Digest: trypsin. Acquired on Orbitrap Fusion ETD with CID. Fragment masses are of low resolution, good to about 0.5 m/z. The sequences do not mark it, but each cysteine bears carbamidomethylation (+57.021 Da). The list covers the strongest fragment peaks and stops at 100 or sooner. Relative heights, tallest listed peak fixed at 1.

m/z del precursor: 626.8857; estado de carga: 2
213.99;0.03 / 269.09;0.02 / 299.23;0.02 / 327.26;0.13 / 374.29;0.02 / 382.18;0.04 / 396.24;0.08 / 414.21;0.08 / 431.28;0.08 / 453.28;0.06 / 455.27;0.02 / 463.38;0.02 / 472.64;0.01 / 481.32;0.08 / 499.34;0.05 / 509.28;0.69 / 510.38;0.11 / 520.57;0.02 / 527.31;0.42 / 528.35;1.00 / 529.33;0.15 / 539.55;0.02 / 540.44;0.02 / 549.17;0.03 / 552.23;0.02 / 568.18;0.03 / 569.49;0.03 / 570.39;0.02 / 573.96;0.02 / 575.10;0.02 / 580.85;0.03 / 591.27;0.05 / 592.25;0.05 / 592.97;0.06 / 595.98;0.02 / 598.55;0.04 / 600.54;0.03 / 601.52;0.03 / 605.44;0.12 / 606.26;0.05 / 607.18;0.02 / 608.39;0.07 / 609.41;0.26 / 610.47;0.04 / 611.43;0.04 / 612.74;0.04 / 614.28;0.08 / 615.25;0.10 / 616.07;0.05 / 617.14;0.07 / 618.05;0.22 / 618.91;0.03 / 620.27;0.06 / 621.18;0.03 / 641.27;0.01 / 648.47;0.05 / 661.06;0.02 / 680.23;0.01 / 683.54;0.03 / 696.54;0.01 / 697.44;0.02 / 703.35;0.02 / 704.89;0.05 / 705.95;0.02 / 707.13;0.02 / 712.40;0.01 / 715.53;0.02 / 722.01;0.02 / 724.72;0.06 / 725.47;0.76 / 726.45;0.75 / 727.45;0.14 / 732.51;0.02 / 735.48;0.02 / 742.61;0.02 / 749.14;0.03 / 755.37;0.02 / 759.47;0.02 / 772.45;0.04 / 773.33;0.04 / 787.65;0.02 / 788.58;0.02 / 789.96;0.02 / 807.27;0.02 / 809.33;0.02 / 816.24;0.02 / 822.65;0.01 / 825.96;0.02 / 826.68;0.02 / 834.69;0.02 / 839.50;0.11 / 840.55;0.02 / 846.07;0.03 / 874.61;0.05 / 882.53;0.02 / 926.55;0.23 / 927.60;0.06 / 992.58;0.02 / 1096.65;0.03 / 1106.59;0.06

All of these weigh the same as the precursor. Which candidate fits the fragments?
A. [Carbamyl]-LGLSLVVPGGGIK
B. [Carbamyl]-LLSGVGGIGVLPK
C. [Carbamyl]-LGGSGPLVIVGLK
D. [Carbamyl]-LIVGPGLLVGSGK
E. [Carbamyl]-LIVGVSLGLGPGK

Answer: A

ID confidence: strong, 90%
Peak identities: 327.26 b3+; 374.29 y4+; 396.24 b4-H2O+; 414.21 b4+; 431.28 y5+; 499.34 a5+; 509.28 b5-H2O+; 510.38 b5-H2O+ isotope; 527.31 b5+; 528.35 y6+; 529.33 y6+ isotope; 608.39 b6-H2O+; 609.41 y7-H2O+; 610.47 y7-H2O+ isotope; 618.05 p-H2O++; 725.47 b7+; 726.45 y8+; 727.45 y8+ isotope; 839.50 y9+; 840.55 y9+ isotope; 926.55 y10+; 927.60 y10+ isotope; 1096.65 y12+; 1106.59 b12+